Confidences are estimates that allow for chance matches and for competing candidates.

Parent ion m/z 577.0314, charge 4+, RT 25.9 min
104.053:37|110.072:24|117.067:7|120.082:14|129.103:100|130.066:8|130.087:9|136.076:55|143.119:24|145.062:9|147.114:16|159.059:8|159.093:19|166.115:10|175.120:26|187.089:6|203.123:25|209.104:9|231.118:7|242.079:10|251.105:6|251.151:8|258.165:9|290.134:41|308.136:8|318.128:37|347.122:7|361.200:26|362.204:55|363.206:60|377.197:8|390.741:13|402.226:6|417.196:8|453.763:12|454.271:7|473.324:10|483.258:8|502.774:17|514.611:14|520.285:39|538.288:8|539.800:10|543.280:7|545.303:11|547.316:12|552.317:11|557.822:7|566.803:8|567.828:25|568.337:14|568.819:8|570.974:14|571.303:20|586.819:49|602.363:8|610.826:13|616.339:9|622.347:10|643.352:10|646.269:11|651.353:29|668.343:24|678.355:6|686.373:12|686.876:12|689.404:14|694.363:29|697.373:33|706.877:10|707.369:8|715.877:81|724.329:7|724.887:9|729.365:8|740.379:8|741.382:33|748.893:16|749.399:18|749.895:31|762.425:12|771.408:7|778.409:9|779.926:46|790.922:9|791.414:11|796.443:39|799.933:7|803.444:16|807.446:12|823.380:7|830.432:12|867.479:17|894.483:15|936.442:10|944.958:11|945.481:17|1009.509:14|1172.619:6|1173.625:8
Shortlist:
1. MWVNDYNN(-17.03)LPAHAPFGGYKK (0.35)
2. MWVNDYN(-17.03)NLPAHAPFGGYKK (0.35)
Fragment ions (first sequence): 147.11 -> y1 | 552.32 -> y5 | 796.44 -> y7 | 867.48 -> y8 | 502.77 -> y9²⁺ | 538.29 -> y10²⁺ | 1172.62 -> y11 | 586.82 -> y11²⁺ | 643.35 -> y12²⁺ | 748.89 -> y14²⁺ | 830.43 -> y15²⁺ | 944.96 -> y17²⁺ | 318.13 -> b2 | 417.20 -> b3 | 646.27 -> b5 | 129.10 -> y1-H2O | 130.09 -> y1-NH3 | 740.38 -> y14-NH3²⁺ | 936.44 -> y17-NH3²⁺ | 290.13 -> a2 | 377.20 -> int(PAHA) | 104.05 -> immonium M | 110.07 -> immonium H | 120.08 -> immonium F | 136.08 -> immonium Y | 159.09 -> immonium W | 749.40 -> y14²⁺ isotope | 749.90 -> y14²⁺ 2nd isotope | 1173.63 -> y11 isotope

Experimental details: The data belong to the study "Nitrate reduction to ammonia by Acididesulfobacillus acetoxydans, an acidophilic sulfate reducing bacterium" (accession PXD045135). The sample was taken from Acididesulfobacillus acetoxydans. Experimental condition: strain: DSM 29876; material: cells; medium: anoxic basal medium with glycerol and yeast extract; time: mid-exponential phase; treatment: nitrate as electron acceptor (20 mM nitrate). Enzyme: trypsin. Instrument = Orbitrap Exploris 480; fragmentation = HCD.